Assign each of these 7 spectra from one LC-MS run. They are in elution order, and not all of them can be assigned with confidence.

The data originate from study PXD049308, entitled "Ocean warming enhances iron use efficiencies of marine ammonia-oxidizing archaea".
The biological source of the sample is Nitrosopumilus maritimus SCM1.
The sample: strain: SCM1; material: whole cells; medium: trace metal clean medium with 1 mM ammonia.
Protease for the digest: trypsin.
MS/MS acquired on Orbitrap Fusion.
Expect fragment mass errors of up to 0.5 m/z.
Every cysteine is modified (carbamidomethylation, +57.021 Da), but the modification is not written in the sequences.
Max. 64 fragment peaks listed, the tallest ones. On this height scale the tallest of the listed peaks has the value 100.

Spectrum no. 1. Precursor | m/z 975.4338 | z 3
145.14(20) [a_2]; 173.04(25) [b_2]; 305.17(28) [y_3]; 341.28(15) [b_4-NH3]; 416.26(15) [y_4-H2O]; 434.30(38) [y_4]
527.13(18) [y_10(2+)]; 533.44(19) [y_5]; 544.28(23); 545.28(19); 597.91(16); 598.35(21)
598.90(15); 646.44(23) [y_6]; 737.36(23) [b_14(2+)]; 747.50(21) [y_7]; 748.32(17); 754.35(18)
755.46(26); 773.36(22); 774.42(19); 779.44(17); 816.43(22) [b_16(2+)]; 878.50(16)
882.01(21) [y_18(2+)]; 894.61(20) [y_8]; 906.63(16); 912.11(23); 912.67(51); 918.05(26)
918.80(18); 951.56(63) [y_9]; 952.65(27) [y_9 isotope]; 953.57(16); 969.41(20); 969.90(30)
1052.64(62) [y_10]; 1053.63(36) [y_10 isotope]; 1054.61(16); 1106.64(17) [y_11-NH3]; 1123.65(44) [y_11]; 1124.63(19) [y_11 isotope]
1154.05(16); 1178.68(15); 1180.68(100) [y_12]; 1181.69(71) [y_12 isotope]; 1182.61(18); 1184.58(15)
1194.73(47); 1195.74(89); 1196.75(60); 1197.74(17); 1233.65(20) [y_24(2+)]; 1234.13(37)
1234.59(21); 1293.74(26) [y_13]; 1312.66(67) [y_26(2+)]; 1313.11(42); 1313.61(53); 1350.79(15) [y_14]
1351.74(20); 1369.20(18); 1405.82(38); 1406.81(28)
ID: TAQGTCDDNQASSDTGLGATGFTLVETGK with a sodium ion in place of a proton (+21.982 Da) (unlocalised) [0.90]
Protein match: Uncharacterized protein (Nmar_1201, A9A5U2)
Location: 901-929
Observed mass: 2923.280 Da

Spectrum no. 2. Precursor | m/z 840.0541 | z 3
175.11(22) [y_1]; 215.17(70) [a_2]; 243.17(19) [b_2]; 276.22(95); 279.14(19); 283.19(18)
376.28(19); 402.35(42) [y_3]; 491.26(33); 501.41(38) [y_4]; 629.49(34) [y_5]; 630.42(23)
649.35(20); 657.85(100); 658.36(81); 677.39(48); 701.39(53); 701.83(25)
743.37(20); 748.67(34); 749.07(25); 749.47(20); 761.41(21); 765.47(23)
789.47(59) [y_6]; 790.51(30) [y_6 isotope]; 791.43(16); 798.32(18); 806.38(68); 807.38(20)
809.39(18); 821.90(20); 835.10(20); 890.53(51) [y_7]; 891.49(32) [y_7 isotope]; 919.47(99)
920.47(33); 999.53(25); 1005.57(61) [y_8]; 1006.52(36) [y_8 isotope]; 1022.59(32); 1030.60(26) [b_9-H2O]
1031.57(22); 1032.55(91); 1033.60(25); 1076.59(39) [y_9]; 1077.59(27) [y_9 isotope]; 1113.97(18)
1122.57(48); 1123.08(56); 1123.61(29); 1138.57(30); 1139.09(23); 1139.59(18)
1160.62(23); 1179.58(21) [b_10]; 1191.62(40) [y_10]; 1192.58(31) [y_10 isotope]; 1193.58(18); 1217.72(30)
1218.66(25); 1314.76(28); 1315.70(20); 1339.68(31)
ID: EIGYDNKDLMFDADTCQVNLR as its M+1 isotope [0.99]
Elemental formula: C106H165N29O38S2
Backbone bonds with an ion: 11 of 20
Protein match: Methionine adenosyltransferase (Nmar_0085, A9A124)
Location: 79-99
Observed mass: 2517.140 Da (M+1 peak)

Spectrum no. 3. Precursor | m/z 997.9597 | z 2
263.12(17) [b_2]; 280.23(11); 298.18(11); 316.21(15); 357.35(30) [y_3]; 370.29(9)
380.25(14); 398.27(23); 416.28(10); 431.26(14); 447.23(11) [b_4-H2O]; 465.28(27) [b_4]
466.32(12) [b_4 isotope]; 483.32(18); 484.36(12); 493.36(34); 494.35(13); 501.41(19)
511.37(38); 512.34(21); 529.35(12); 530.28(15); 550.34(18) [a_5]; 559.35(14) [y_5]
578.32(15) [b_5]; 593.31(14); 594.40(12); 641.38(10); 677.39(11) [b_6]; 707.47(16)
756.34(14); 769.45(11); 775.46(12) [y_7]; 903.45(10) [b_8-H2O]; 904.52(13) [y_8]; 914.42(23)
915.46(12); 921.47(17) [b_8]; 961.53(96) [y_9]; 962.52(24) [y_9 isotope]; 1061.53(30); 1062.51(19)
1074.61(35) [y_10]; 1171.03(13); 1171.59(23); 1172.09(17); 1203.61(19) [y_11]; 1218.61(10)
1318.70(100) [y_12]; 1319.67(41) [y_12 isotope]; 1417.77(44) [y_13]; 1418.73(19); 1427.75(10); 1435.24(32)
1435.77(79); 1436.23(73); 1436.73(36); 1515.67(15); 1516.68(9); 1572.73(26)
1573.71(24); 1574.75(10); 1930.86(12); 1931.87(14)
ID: FDSDLVDEIGETDSDPIK [0.99]
Elemental formula: C85H131N19O36
Backbone bonds with an ion: 11 of 17
Protein match: Uncharacterized protein (Nmar_1547, A9A4Y9)
Location: 1393-1410
Observed mass: 1993.905 Da

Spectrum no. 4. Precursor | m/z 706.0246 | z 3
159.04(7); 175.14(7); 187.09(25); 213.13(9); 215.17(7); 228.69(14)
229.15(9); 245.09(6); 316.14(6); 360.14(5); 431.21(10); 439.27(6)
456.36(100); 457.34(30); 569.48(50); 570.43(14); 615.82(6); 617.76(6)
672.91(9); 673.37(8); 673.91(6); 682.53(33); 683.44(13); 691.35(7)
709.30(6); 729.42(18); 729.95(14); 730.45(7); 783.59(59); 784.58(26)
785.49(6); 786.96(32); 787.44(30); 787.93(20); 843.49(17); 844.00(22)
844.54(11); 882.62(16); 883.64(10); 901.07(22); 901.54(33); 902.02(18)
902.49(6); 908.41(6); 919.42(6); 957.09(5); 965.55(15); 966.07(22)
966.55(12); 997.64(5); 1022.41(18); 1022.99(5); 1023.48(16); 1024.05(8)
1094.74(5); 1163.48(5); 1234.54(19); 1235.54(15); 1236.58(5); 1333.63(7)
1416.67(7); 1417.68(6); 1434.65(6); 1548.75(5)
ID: no peptide assigned
Observed mass: 2115.052 Da

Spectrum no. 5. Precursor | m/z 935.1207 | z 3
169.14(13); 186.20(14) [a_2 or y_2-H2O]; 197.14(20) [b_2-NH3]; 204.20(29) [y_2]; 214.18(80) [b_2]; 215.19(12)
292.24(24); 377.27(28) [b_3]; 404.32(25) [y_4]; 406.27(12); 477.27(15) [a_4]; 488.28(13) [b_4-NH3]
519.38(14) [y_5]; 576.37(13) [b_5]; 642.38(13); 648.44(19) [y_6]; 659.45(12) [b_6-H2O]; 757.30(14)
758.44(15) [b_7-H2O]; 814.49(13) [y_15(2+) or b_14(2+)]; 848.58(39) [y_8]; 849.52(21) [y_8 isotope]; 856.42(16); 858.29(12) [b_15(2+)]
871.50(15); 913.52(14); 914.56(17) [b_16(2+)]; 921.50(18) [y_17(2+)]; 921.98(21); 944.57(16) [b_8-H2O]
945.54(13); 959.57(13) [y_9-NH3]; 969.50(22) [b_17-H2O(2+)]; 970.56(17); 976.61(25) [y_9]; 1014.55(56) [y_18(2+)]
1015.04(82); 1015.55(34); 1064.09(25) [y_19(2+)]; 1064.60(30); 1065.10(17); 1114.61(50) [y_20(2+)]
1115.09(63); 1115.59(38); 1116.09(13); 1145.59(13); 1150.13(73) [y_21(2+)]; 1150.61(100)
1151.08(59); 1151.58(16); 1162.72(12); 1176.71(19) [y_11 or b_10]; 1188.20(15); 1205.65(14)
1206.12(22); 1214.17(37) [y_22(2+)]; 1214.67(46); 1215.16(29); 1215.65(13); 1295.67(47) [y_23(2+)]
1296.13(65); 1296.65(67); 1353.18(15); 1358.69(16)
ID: VNYQATVWTLAENDSLQSIEDTVGK with a sodium ion in place of a proton (+21.982 Da); the site is not settled [0.90]
Protein match: Phosphonate ABC transporter, periplasmic phosphonate-binding protein (Nmar_0875, A9A1D6)
Location: 164-188
Observed mass: 2802.340 Da

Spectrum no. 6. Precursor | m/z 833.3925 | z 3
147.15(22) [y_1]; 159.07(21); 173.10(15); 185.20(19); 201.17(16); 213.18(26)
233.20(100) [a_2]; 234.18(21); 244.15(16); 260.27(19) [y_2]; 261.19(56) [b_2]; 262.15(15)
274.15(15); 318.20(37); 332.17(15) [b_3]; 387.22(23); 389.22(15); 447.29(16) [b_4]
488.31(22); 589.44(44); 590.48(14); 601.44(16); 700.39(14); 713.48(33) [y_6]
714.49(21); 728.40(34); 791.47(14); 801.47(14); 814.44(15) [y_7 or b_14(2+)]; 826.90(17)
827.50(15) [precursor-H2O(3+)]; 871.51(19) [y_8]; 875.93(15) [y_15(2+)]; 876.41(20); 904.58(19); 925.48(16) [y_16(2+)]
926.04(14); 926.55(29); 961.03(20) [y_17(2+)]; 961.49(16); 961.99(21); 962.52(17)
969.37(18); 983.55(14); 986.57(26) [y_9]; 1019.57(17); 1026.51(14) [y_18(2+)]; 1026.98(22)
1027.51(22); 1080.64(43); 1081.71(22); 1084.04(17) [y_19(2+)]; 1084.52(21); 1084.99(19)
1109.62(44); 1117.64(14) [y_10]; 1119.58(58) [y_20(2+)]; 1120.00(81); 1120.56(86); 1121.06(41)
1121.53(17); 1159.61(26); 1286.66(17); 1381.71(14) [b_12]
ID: FLADMAVVDSYFMDGTPEQVIK + a sodium ion in place of a proton (+21.982 Da) (site open) [0.90]
Protein match: Iron-containing alcohol dehydrogenase (Nmar_1110, A9A4M8)
Location: 135-156
Observed mass: 2497.156 Da

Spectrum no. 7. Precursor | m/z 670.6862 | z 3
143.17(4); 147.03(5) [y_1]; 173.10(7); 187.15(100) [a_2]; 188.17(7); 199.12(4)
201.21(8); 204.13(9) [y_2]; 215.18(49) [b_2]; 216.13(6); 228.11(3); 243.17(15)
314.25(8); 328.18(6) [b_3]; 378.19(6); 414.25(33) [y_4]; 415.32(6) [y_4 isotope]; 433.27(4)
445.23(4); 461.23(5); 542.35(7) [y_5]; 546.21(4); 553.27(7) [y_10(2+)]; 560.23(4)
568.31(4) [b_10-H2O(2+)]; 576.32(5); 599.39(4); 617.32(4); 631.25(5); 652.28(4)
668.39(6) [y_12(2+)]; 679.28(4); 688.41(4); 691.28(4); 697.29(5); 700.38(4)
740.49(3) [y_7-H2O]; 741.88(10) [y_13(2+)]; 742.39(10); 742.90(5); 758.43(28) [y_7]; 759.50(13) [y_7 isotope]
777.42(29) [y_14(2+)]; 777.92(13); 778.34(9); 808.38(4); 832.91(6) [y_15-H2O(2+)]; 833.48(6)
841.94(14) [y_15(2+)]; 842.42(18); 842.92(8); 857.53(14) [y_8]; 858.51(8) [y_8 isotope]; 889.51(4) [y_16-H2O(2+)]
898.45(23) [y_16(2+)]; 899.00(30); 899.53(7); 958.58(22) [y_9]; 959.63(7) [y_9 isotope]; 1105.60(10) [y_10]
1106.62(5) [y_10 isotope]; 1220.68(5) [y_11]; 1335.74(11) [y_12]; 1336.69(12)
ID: TLLEAFDDFTVSEKPIGK [0.99]
Elemental formula: C92H144N20O30
Backbone bonds with an ion: 14 of 17
Protein match: Elongation factor 1-alpha (tuf, A9A3J8)
Location: 213-230
Observed mass: 2009.037 Da